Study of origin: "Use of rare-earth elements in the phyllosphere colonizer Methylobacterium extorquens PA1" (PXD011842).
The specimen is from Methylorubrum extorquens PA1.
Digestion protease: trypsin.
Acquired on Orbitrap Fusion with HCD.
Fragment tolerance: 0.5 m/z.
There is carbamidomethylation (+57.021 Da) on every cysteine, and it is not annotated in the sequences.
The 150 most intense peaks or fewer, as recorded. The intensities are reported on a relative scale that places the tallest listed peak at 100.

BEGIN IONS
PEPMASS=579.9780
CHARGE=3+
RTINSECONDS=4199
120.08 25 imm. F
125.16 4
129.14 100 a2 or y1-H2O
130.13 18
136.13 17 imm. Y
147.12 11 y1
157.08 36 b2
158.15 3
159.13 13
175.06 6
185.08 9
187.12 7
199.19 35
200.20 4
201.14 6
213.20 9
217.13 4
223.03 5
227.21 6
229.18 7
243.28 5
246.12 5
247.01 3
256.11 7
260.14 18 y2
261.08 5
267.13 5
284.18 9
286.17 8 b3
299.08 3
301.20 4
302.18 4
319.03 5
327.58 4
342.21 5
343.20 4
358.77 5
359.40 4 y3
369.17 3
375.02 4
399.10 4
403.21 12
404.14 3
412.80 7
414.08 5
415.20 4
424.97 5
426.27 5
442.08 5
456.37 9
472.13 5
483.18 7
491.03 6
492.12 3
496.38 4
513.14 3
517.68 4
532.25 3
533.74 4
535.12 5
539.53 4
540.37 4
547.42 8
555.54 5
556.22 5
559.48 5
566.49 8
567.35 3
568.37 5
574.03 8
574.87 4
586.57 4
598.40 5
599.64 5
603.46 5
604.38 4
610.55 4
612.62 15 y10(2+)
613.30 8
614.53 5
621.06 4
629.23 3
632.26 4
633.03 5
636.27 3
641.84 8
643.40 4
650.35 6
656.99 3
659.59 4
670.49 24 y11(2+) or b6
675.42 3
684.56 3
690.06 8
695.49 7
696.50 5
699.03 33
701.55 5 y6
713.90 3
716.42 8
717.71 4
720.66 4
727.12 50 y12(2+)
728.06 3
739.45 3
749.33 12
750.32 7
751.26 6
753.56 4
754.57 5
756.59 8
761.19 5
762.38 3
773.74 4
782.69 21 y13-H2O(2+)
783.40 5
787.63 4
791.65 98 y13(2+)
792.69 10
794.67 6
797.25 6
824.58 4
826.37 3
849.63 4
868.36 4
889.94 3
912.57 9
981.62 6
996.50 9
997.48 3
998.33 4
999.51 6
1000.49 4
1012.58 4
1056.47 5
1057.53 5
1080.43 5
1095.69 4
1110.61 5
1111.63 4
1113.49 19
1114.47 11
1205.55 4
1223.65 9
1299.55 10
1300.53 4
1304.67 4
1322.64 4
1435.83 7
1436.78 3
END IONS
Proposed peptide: GVEIDRYGFDNIVLK
Posterior probability: 99%
Alternative assignments: none
Formula: C79H124N20O24
Calculated monoisotopic mass: 1736.9097 Da
Error: +1.4 ppm
Share of listed intensity explained: 35%
Bond coverage: 7 of 14
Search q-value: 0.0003
Neutral mass: 1736.912 Da